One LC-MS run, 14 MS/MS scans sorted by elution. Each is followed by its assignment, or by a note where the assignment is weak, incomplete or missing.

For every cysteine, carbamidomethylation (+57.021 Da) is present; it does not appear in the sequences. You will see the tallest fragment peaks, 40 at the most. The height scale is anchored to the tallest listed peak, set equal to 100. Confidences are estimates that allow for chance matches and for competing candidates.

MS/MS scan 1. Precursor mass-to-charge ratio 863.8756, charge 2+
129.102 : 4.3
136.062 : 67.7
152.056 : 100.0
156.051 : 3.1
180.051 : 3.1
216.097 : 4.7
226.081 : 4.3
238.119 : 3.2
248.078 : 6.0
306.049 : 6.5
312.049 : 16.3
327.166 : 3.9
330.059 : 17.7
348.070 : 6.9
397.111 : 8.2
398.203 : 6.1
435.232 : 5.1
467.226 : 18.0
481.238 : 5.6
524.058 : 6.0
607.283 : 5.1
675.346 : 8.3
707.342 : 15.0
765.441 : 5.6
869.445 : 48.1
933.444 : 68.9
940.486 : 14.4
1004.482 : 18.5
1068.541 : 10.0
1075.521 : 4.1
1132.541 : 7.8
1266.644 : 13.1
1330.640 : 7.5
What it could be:
1) NTT[Phospho]PTGAAPPAGM[Oxidation]TSTR	probable, 90%
Formula: C66H112N21O29PS
Calculated monoisotopic mass: 1725.7393 Da
Measured neutral mass: 1725.737 Da
Fragment assignments: b2 216.097; int. PTGA 327.166; b3 397.111; int. PTGAA 398.203; y9^2+ 467.226; y7-CH4SO 675.346; y15-H3PO4^2+ 707.342; y9-CH4SO 869.445; y9 933.444; y10-CH4SO 940.486; y10 1004.482; y12-CH4SO 1068.541; y11 1075.521; y12 1132.541; y14-CH4SO 1266.644; y14 1330.640

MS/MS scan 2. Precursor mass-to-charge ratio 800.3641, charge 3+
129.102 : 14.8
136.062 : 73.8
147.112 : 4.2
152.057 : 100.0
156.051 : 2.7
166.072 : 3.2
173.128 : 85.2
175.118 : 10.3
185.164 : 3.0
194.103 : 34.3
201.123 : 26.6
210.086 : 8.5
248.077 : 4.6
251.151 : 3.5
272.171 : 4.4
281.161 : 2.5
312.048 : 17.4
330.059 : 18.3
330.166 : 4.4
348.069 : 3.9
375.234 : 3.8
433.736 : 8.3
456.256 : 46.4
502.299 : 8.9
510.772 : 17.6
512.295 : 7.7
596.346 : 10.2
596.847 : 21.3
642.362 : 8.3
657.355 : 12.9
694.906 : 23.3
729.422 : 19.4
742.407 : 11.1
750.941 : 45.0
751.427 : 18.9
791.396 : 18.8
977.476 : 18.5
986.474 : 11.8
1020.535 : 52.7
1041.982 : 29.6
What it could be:
1) TVESSQEQTHT[Phospho]APGPWAHISR	outside chance, 25%
2) TVES[Phospho]SQEQTHTAPGPWAHISR	outside chance, 25%
3) TVESSQEQT[Phospho]HTAPGPWAHISR	outside chance, 20%
4) TVESS[Phospho]QEQTHTAPGPWAHISR	outside chance, 20%
Measured neutral mass: 2398.070 Da
Fragment assignments (best match): a2 173.128; y1 175.118; b2 201.123; b3 330.166; y3 375.234; y7^2+ 433.736; y9^2+ 510.772; y4 512.295; y18-H3PO4^2+ 986.474; y9 1020.535

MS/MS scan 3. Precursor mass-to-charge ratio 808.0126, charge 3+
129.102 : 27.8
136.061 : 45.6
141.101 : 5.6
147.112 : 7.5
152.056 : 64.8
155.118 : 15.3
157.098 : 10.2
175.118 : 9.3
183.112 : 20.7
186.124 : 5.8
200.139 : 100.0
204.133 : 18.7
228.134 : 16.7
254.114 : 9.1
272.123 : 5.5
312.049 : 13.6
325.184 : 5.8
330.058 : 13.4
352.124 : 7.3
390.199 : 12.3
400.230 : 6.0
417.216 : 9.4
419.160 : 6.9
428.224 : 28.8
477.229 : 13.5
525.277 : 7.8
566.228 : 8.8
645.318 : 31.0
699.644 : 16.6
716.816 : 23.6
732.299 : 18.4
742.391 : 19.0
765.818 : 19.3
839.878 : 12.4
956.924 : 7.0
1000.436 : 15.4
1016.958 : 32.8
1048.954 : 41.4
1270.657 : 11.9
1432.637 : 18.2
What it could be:
1) NLPSSM[Oxidation]FVSSDDASRS[Phospho]PASGEGK	uncertain, 55%
2) NLPSSM[Oxidation]FVSSDDAS[Phospho]RSPASGEGK	outside chance, 15%
3) NLPSSM[Oxidation]FVSS[Phospho]DDASRSPASGEGK	outside chance, 10%
4) NLPSSM[Oxidation]FVS[Phospho]SDDASRSPASGEGK	outside chance, 5%
Measured neutral mass: 2421.016 Da
Fragment assignments (best match): y1-H2O 129.102; y1 147.112; y2-H2O 186.124; a2 200.139; y2 204.133; b2 228.134; int. PSS-H2O 254.114; int. PSS 272.123; b3 325.184; y4 390.199; int. PSSM[Oxidation] 419.160; y5 477.229; int. PSSM[Oxidation]F 566.228; y7 645.318; y15-H3PO4^2+ 716.816; y21^3+ 732.299; y17-H3PO4^2+ 839.878; y19-H3PO4^2+ 956.924; y20-H3PO4^2+ 1000.436; y21-H3PO4^2+ 1048.954; y15-H3PO4 1432.637

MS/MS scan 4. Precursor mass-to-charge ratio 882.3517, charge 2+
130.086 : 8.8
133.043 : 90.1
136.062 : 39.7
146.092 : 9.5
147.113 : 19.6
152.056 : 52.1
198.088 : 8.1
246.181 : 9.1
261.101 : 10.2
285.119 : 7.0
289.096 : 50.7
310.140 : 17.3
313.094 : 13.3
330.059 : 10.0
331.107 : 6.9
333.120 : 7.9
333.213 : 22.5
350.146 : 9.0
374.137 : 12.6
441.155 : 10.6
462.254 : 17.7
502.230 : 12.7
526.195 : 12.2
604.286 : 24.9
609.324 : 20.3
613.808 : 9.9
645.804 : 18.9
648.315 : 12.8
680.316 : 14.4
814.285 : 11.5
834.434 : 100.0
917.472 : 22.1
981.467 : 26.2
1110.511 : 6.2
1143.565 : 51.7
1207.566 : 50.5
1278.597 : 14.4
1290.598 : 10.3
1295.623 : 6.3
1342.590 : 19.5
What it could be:
1) GACST[Phospho]PEM[Oxidation]PQFESVK	probable, 95%
Formula: C70H111N18O29PS2
Calculated monoisotopic mass: 1762.6943 Da
Measured neutral mass: 1762.689 Da
Fragment assignments: y1-NH3 130.086; imm. C(cam) 133.043; y1 147.113; y2 246.181; a3 261.101; b3 289.096; y3 333.213; int. PEM[Oxidation] 374.137; y4 462.254; int. PQFE 502.230; y10^2+ 604.286; y5 609.324; y11-H3PO4^2+ 645.804; y7 834.434; y8-CH4SO 917.472; y8 981.467; y9 1110.511; y10-CH4SO 1143.565; y10 1207.566; y11-H3PO4 1290.598

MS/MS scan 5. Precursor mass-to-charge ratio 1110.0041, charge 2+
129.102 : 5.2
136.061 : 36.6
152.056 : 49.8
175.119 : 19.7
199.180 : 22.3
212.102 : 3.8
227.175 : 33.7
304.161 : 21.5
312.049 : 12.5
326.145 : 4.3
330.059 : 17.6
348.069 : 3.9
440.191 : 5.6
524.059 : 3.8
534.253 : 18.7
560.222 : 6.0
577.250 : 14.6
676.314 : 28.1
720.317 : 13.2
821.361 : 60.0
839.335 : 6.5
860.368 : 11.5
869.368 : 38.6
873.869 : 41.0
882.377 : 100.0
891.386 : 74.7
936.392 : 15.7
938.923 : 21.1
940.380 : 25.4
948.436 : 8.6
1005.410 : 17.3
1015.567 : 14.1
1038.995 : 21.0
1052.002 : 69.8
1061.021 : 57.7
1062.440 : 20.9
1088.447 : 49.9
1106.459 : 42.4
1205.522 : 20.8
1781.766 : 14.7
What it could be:
1) ILLPNNNHVTS[Phospho]DTGETEER	probable, 95%
Formula: C88H144N27O38P
Calculated monoisotopic mass: 2217.9903 Da
Measured neutral mass: 2217.994 Da
Fragment assignments: y1 175.119; a2 199.180; int. PN 212.102; b2 227.175; y2 304.161; int. PNN 326.145; int. PNNN 440.191; y4 534.253; int. PNNNH 577.250; int. PNNNHV 676.314; y6 720.317; y7 821.361; y16-H3PO4^2+ 891.386; y8 936.392; y16^2+ 940.380; y9-H3PO4 1005.410; b9 1015.567; precursor-H3PO4^2+ 1061.021; y10-H3PO4 1106.459; y11-H3PO4 1205.522; y16-H3PO4 1781.766

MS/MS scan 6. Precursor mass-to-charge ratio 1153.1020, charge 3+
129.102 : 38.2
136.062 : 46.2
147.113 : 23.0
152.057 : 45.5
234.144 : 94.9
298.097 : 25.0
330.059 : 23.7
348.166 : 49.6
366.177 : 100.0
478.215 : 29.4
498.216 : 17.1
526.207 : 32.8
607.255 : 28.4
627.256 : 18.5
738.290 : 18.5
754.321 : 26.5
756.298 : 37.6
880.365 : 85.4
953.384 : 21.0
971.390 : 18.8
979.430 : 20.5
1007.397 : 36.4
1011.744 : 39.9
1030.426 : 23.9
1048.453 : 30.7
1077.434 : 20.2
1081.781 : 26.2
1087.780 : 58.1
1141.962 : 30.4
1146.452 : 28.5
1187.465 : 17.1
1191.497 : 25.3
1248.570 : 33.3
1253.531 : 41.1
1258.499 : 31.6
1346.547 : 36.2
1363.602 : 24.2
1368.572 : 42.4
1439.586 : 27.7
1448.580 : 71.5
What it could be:
1) DLHCTESQSEASTEEGHDSLS[Phospho]VGS[Phospho]FEEDSK	probable, 90%
2) DLHCTESQSEASTEEGHDS[Phospho]LSVGS[Phospho]FEEDSK	outside chance, 10%
Formula: C132H203N37O66P2S
Calculated monoisotopic mass: 3456.2862 Da
Measured neutral mass: 3456.284 Da
Fragment assignments (best match): y1-H2O 129.102; y1 147.113; y2 234.144; int. HC 298.097; b3-H2O 348.166; b3 366.177; y4 478.215; a4 498.216; b4 526.207; y5 607.255; b5 627.256; b6-H2O 738.290; y6 754.321; b6 756.298; y8-H3PO4 880.365; b8-H2O 953.384; b8 971.390; y9-H3PO4 979.430; b18^2+ 1007.397; b21-H3PO4^2+ 1141.962; b10 1187.465; b22-H3PO4^2+ 1191.497; b11 1258.499; y12-H3PO4 1346.547

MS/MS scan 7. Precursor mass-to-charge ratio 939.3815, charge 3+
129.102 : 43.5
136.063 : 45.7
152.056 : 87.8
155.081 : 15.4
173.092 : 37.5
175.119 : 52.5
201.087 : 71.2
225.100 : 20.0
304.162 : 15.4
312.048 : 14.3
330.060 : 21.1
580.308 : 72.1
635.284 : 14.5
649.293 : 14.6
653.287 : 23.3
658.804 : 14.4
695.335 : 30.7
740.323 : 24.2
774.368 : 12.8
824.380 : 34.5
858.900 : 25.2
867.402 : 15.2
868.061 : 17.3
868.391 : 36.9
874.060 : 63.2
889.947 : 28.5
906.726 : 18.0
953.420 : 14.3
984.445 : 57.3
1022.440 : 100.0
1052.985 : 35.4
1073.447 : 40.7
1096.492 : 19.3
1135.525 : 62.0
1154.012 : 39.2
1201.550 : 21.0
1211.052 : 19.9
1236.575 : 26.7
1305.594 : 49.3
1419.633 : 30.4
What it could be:
1) AEIDSHSFGEKNS[Phospho]TLS[Phospho]EEDYIER	probable, 90%
2) AEIDSHSFGEKNST[Phospho]LS[Phospho]EEDYIER	outside chance, 5%
Formula: C112H172N30O51P2
Calculated monoisotopic mass: 2815.1263 Da
Measured neutral mass: 2815.123 Da
Fragment assignments (best match): a2 173.092; y1 175.119; b2 201.087; int. SH 225.100; y2 304.162; y4 580.308; b12-H2O^2+ 649.293; b6 653.287; y5 695.335; b7 740.323; y6 824.380; precursor-H3PO4^3+ 906.726; y7 953.420; y8-H3PO4 1022.440; b10 1073.447; y9-H3PO4 1135.525; b11 1201.550; y10-H3PO4 1236.575

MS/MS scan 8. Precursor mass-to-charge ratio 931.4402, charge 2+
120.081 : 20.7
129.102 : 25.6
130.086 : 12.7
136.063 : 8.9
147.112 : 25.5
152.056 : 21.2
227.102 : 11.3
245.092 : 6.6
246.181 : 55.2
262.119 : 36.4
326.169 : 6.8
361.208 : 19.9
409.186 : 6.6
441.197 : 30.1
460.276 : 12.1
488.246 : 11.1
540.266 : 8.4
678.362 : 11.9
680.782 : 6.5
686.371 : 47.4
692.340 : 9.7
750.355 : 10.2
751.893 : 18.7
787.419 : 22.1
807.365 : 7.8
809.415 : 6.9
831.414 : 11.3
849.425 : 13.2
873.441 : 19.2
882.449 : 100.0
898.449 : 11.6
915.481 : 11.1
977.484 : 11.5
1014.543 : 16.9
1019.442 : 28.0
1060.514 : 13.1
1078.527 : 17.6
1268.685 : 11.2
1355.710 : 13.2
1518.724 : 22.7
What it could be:
1) FNFSGS[Phospho]KVQTPEVDVK	favoured, 70%
2) FNFS[Phospho]GSKVQTPEVDVK	outside chance, 25%
Measured neutral mass: 1860.866 Da
Fragment assignments (best match): imm. F 120.081; y1-H2O 129.102; y1-NH3 130.086; y1 147.112; int. PE 227.102; b2-NH3 245.092; y2 246.181; b2 262.119; int. PEV 326.169; y3 361.208; b3 409.186; int. PEVD 441.197; y4 460.276; int. PEVDV 540.266; y13-H3PO4^2+ 678.362; y6 686.371; b7-H3PO4 750.355; y14-H3PO4^2+ 751.893; y7 787.419; b8-H3PO4 849.425; precursor-H3PO4^2+ 882.449; y8-NH3 898.449; y8 915.481; b9-H3PO4 977.484; y9 1014.543; b10-H3PO4 1078.527; y12-H3PO4 1268.685; y13-H3PO4 1355.710; b14-H3PO4 1518.724

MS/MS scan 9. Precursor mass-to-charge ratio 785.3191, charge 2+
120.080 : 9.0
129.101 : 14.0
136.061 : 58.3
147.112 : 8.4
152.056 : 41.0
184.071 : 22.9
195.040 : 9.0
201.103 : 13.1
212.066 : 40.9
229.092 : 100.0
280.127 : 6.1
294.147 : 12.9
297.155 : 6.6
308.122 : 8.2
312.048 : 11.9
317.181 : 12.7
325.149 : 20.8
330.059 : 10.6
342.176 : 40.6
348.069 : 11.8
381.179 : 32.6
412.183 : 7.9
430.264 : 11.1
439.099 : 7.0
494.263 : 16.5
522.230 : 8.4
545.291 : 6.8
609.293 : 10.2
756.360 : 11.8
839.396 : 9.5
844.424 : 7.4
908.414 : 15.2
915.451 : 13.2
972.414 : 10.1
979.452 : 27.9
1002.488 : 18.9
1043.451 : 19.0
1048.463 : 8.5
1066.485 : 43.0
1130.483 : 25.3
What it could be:
1) NNLSAS[Phospho]M[Oxidation]FDLSM[Oxidation]K	secure, 99%
Formula: C61H101N16O26PS2
Calculated monoisotopic mass: 1568.6252 Da
Measured neutral mass: 1568.624 Da
Fragment assignments: imm. F 120.080; y1-H2O 129.101; y1 147.112; b2-NH3 212.066; b2 229.092; y2 294.147; y3-CH4SO 317.181; b3-NH3 325.149; b3 342.176; y3 381.179; b4-NH3 412.183; y4-CH4SO 430.264; y4 494.263; y9-H3PO4^2+ 522.230; y5-CH4SO 545.291; y5 609.293; y6 756.360; y7-CH4SO 839.396; y8-H3PO4 972.414; y9-H3PO4 1043.451; y10-H3PO4 1130.483

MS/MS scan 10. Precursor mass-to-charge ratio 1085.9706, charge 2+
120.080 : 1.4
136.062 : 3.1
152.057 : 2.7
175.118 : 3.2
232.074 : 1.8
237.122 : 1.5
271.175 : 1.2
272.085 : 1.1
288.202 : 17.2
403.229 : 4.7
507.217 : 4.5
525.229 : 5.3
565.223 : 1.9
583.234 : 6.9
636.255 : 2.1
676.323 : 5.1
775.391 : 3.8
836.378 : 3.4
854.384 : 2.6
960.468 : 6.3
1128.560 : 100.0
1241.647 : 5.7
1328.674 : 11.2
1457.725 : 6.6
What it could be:
1) ACS[Phospho]DSLESIPAGQVASDDLR	uncertain, 50%
2) ACSDS[Phospho]LESIPAGQVASDDLR	uncertain, 45%
Measured neutral mass: 2169.927 Da
Fragment assignments (best match): y1 175.118; b2 232.074; y2-NH3 271.175; y2 288.202; y3 403.229; y6 676.323; y7 775.391; y9 960.468; y11 1128.560; y12 1241.647; y13 1328.674; y14 1457.725

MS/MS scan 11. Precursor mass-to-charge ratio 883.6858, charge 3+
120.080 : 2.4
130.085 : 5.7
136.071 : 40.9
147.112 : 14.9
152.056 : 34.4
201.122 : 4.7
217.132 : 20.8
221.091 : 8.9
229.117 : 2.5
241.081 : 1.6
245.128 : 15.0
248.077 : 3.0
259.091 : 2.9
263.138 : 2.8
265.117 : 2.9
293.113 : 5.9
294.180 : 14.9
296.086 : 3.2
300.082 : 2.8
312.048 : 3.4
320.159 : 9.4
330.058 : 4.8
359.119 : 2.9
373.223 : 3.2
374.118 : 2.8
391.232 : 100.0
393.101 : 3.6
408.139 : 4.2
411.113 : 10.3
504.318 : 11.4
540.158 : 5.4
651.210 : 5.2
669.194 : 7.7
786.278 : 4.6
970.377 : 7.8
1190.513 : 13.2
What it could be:
1) YGVYEDENYEVES[Phospho]DDEEIPFK	probable, 85%
2) none of these	outside chance, 15%
Formula: C114H158N23O48P
Calculated monoisotopic mass: 2648.0367 Da
Measured neutral mass: 2648.036 Da
Fragment assignments: imm. F 120.080; y1-NH3 130.085; y1 147.112; int. EV-CO 201.122; int. PF-CO 217.132; b2 221.091; int. EV 229.117; int. EE-H2O 241.081; int. PF 245.128; int. EE 259.091; int. VY 263.138; int. YE-CO 265.117; int. YE 293.113; y2 294.180; b3 320.159; int. DEN 359.119; y3-H2O 373.223; int. EDE 374.118; y3 391.232; int. YED 408.139; y4 504.318; b8 970.377; y10-H3PO4 1190.513

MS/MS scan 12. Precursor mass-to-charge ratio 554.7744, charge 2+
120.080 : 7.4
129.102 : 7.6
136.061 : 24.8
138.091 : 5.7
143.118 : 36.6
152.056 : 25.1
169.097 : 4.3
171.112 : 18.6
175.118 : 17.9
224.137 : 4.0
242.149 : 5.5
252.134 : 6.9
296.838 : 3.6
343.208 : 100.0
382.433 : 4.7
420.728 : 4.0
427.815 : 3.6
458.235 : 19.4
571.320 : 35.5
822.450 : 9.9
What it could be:
1) GLS[Phospho]SILDPAR	uncertain, 55%
2) GLSS[Phospho]ILDPAR	uncertain, 45%
Measured neutral mass: 1107.534 Da
Fragment assignments (best match): a2 143.118; int. PA 169.097; b2 171.112; y1 175.118; y3 343.208; y8-H3PO4^2+ 420.728; y4 458.235; y5 571.320

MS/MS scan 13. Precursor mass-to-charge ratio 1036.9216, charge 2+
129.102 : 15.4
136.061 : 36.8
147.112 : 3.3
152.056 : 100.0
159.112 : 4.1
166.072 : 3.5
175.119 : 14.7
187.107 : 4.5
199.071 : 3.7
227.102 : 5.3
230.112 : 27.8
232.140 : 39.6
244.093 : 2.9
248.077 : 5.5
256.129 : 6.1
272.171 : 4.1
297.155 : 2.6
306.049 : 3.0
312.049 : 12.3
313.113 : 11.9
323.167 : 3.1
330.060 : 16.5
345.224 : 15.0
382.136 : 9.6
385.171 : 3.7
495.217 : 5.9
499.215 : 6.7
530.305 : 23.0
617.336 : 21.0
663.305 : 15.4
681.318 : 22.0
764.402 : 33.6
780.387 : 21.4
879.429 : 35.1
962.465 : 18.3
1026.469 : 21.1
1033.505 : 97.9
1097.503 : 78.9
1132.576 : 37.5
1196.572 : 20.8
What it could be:
1) SVS[Phospho]ENS[Phospho]LVAM[Oxidation]DFSGQIGR	probable, 95%
Formula: C79H131N23O36P2S
Calculated monoisotopic mass: 2071.8323 Da
Measured neutral mass: 2071.829 Da
Fragment assignments: a2 159.112; y1 175.119; b2 187.107; y2 232.140; int. EN 244.093; b3-H3PO4 256.129; y3 345.224; b4-H3PO4 385.171; b5-H3PO4 499.215; y5 530.305; y6 617.336; y7 764.402; y8 879.429; y9-CH4SO 962.465; y9 1026.469; y10-CH4SO 1033.505; y10 1097.503; y11-CH4SO 1132.576; y11 1196.572

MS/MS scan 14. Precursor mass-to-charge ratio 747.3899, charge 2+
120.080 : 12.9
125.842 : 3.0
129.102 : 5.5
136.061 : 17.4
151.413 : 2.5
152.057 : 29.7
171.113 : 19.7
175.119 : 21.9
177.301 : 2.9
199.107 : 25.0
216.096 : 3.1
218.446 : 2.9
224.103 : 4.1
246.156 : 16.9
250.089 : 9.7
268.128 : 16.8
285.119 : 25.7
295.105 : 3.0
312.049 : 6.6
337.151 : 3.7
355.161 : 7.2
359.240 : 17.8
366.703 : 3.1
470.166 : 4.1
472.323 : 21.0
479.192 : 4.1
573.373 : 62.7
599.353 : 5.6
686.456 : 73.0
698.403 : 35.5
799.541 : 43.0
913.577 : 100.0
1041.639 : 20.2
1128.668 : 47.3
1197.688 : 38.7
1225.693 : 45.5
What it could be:
1) TPS[Phospho]SQNLLTLLAR	probable, 95%
Formula: C61H109N18O23P
Calculated monoisotopic mass: 1492.7651 Da
Measured neutral mass: 1492.765 Da
Fragment assignments: a2 171.113; y1 175.119; b2 199.107; int. SQ 216.096; y2 246.156; b3-H3PO4 268.128; b4-H3PO4 355.161; y3 359.240; y4 472.323; y5 573.373; y11-H3PO4^2+ 599.353; y6 686.456; precursor-H3PO4^2+ 698.403; y7 799.541; y8 913.577; y9 1041.639; y10 1128.668; y11-H3PO4 1197.688

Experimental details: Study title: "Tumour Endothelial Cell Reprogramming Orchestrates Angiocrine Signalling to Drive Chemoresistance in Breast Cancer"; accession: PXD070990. Sample species: Mus musculus. The sample: strain: MMTV-PyMT tumour-derived cancer cells; material: cultured tumour epithelial cells; time: 2 days; extract: phosphopeptides (TiO2 enrichment). Protein cleavage by trypsin. The instrument used was Q Exactive.